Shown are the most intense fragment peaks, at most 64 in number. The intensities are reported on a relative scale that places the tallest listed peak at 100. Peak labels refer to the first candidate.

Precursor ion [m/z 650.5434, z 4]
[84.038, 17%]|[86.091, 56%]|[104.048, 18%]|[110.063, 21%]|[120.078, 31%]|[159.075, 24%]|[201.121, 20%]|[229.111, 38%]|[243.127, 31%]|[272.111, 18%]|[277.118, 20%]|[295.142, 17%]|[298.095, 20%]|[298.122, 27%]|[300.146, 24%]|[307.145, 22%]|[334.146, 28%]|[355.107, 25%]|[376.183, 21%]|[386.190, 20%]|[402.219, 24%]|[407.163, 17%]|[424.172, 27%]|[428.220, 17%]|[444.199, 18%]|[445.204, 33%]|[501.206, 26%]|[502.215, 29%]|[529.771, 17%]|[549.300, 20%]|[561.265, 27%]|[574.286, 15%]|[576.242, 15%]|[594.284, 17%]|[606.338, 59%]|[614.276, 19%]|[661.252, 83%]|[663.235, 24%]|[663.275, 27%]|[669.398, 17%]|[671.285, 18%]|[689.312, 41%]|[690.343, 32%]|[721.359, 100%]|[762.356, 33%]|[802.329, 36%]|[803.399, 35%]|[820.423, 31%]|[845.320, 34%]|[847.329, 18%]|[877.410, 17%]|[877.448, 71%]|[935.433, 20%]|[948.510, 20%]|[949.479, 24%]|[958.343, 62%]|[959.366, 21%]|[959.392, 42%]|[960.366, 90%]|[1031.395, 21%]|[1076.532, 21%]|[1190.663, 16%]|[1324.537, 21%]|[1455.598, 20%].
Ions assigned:
y2	307.145
y3	444.199
y5	661.252
y6	847.329
y6^2+	424.172
b2	201.121
b8	689.312
b7-H2O	614.276
imm F	120.078
Putative peptide: ISDTGSAGLM(ox)LVEFFAPWC(cam)GHC(cam)K (60%) / ISDTGSAGLMLVEFFAP(ox)WC(cam)GHC(cam)K (20%) / ISDTGSAGLMLVEFFAPW(ox)C(cam)GHC(cam)K (5%)
The peaks do not settle the modification site.
Species: Homo sapiens

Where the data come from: Origin (species): Homo sapiens. Sample details: strain: 201B7 induced pluripotent stem cell line (passage 32); material: cell lysate tryptic digest. Protein cleavage by trypsin. Spectra from TripleTOF 5600.